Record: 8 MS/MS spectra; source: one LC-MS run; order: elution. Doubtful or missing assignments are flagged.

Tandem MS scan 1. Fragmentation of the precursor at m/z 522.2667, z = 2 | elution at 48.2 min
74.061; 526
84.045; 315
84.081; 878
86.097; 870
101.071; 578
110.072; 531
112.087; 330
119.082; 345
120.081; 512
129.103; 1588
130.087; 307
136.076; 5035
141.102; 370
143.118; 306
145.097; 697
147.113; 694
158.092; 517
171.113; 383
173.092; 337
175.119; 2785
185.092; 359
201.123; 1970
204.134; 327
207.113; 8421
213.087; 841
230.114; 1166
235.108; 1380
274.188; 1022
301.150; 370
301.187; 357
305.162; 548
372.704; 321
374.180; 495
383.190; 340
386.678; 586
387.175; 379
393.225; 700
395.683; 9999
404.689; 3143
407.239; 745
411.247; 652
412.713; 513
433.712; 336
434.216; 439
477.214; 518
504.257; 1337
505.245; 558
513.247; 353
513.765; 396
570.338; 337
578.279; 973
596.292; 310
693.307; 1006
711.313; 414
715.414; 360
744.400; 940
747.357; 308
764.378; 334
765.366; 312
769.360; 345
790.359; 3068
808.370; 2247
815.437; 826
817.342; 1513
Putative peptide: none found
Precursor neutral mass: 1042.519 Da

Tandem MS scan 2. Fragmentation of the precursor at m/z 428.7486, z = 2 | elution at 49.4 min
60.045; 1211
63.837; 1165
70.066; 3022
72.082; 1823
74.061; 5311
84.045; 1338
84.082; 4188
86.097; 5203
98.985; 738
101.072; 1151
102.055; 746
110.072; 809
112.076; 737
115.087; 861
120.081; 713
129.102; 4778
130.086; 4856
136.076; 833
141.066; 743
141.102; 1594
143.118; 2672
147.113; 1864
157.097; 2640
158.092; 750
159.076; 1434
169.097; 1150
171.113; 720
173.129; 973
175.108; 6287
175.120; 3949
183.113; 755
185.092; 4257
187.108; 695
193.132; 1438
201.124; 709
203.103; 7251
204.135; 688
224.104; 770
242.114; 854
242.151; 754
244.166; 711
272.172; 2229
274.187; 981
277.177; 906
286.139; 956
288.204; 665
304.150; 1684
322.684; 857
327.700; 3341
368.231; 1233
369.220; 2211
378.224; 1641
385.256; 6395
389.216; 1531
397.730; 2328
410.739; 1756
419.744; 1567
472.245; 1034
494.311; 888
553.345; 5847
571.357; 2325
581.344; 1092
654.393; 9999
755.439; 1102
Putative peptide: not identified
Precursor neutral mass: 855.483 Da

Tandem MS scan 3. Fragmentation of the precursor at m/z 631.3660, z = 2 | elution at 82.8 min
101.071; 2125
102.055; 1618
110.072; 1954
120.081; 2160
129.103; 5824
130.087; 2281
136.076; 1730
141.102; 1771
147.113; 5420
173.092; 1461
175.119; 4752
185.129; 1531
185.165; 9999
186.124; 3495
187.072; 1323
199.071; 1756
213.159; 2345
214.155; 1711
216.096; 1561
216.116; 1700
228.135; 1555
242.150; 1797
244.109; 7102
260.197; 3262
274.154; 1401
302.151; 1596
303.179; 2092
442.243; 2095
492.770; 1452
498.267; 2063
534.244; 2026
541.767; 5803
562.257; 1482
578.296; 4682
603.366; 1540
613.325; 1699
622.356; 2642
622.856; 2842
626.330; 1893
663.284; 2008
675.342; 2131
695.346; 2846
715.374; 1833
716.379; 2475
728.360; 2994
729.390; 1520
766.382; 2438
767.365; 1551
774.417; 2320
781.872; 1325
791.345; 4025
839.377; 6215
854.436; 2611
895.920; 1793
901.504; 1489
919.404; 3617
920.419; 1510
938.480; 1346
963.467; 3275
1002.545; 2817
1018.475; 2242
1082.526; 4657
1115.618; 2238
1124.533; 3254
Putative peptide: RLYPQATATLK 0.30
Precursor neutral mass: 1260.717 Da
Explained peaks:
Imm-Q	101.071
y1-H2O	129.103
y1-NH3	130.087
Imm-Y	136.076
y1	147.113
y2	260.197
b8-H2O++	442.243
b9-H2O++	492.770
parent-H2O++	622.356
parent-NH3++	622.856
b6	729.390
b8	901.504
b9	1002.545
b10	1115.618

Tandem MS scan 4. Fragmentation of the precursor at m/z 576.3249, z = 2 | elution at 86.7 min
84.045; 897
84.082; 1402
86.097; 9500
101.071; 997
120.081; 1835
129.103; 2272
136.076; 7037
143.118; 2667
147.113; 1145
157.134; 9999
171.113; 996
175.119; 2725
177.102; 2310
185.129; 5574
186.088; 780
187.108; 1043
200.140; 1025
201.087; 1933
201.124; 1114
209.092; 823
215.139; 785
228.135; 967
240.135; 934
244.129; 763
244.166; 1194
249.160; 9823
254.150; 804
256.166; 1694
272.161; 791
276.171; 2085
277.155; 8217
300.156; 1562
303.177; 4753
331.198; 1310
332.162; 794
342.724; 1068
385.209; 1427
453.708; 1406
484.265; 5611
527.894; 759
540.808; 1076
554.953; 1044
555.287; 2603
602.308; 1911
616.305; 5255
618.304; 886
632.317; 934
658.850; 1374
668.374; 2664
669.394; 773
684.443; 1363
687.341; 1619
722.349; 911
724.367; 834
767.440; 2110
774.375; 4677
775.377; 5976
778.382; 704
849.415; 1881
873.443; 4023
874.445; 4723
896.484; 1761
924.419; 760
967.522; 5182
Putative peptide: not identified
Precursor neutral mass: 1150.635 Da

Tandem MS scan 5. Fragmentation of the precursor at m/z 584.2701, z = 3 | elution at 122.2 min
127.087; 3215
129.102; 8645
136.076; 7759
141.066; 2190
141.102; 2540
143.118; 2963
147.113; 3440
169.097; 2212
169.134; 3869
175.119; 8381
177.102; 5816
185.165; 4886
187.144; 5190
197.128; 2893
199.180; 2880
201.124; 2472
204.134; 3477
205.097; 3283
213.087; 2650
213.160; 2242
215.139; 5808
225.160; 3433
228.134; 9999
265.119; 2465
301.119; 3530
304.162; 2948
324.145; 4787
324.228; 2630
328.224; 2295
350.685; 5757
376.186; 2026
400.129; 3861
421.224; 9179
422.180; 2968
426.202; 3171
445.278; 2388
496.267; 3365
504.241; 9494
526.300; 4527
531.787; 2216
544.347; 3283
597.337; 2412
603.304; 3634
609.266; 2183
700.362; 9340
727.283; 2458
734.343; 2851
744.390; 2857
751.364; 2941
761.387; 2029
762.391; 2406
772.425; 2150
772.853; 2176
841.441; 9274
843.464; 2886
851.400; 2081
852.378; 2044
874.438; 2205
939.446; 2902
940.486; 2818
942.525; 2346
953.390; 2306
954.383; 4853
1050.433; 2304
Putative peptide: unidentified
Precursor neutral mass: 1749.788 Da

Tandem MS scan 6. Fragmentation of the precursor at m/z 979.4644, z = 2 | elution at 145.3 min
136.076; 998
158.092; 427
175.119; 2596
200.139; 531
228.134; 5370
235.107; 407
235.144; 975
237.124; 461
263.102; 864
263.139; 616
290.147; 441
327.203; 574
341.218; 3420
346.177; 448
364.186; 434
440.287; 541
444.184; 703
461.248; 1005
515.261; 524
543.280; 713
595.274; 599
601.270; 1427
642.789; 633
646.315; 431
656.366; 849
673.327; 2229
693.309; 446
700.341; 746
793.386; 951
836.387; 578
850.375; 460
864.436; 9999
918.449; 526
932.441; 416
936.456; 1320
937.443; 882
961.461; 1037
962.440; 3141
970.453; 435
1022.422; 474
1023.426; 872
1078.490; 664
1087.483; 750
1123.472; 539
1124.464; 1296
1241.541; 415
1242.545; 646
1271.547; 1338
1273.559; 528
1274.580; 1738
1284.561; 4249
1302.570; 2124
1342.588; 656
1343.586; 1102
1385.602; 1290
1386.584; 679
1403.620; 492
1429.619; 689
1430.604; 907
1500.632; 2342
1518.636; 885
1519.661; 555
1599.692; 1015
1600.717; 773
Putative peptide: unassigned
Precursor neutral mass: 1956.914 Da

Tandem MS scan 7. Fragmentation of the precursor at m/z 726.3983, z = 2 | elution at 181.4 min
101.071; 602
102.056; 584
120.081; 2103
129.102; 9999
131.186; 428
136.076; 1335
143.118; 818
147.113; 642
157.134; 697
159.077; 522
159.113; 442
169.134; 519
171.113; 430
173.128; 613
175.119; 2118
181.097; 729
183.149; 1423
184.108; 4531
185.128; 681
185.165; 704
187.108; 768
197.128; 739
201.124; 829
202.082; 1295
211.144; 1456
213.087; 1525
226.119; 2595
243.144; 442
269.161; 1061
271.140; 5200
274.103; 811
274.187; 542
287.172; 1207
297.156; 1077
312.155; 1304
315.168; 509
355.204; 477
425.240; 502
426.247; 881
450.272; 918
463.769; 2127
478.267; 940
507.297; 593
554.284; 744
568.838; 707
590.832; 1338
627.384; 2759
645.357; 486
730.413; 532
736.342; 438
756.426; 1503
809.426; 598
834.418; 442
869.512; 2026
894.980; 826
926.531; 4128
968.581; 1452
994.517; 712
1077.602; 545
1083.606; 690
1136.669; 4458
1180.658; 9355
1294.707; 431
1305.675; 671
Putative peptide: no confident match
Precursor neutral mass: 1450.782 Da
Seems to contain ions of: GGSLPLPVEVVEVR, charge 2, m/z 725.92; its peaks: y1 175.119, b3 202.082, y2 274.187, b4 315.168, y6 730.413, y8 926.531, y10 1136.669

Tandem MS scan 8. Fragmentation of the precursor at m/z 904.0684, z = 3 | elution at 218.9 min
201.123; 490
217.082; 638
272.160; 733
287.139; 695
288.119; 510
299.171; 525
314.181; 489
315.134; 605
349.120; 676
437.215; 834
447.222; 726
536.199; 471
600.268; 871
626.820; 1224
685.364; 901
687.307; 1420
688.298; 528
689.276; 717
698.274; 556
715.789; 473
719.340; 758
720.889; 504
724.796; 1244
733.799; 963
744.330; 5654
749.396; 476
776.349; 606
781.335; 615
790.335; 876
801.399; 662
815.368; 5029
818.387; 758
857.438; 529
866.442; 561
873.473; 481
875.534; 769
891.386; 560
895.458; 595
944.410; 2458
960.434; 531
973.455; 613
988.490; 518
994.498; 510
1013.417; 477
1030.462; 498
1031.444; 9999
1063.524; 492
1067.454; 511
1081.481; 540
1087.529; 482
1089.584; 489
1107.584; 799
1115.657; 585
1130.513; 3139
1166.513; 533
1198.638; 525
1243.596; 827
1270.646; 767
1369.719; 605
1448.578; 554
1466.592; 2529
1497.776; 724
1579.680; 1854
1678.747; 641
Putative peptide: unassigned
Precursor neutral mass: 2709.183 Da

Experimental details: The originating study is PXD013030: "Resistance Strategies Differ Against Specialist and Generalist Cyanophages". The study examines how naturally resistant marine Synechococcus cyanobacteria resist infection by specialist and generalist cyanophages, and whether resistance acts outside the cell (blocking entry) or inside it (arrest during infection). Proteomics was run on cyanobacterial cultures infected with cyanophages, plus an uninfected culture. Experimental condition: organism: Synechococcus; treatment: cyanophage infection. The proteins had been digested by trypsin. Setup: Q Exactive, HCD.